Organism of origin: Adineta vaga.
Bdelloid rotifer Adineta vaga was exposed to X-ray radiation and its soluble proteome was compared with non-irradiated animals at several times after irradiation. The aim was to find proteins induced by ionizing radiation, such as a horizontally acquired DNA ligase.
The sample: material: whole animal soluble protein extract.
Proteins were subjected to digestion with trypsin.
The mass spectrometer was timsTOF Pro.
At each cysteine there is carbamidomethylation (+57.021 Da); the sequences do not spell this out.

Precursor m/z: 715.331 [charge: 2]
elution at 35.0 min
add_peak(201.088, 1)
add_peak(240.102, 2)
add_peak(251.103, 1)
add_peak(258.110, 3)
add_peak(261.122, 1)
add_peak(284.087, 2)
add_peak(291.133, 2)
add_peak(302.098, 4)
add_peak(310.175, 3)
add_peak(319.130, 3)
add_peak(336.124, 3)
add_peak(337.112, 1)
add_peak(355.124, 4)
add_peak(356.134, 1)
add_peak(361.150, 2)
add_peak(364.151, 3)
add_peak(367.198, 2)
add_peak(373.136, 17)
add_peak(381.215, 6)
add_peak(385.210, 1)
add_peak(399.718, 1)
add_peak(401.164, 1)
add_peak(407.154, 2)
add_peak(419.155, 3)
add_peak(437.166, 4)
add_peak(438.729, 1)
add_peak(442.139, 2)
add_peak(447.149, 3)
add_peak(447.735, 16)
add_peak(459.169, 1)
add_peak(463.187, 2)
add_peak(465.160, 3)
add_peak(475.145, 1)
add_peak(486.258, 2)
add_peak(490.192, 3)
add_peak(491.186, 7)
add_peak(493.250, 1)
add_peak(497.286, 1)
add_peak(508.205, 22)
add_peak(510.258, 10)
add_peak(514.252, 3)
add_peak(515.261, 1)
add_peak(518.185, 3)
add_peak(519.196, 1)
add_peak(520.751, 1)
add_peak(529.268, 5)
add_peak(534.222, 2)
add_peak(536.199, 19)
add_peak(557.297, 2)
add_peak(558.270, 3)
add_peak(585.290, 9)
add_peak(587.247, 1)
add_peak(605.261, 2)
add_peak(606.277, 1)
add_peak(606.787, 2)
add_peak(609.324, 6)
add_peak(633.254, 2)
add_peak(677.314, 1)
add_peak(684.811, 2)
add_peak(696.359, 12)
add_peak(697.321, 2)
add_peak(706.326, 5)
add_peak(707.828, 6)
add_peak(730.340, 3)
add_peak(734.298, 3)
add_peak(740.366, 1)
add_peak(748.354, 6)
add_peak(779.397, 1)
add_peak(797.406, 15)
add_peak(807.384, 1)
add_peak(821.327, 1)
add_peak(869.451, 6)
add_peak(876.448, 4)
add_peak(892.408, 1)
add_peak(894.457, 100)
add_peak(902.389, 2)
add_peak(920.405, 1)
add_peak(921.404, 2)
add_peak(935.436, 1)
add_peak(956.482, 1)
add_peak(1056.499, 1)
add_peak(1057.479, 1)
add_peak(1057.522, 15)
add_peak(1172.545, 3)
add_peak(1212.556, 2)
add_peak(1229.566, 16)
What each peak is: b2 201.088, b3-H2O 240.102, b3 258.110, YP internal 261.122, EGD-H2O internal 284.087, EGD internal 302.098, y2 310.175, b4-H2O 355.124, EAY internal 364.151, b4 373.136, y3 381.215, PTSV internal 385.210, y8-H2O 2+ 438.729, y8 2+ 447.735, EGDY internal 465.160, a5 508.205, y4 510.258, PTSVE internal 514.252, b5-H2O 518.185, y9-NH3 2+ 520.751, y9 2+ 529.268, b5 536.199, PTSVEA internal 585.290, a6 605.261, y11-H2O 2+ 606.277, y5 609.324, b6 633.254, y6 696.359, precursor-H2O 2+ 706.326, b7 734.298, y7-H2O 779.397, y7 797.406, b8 821.327, y8-H2O 876.448, a9 892.408, y8 894.457, b9-H2O 902.389, b9 920.405, y9 1057.522, y10 1172.545, y11-NH3 1212.556, y11 1229.566
Possible peptides:
#1 AEGDYPTSVEAYK 0.99
Modified residues: none
Formula: C63H92N14O24
Monoisotopic mass: 1428.6409 Da
Bonds covered: 10 of 12
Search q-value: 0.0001
Order not shown by the fragments: A1-E2, Y12-K13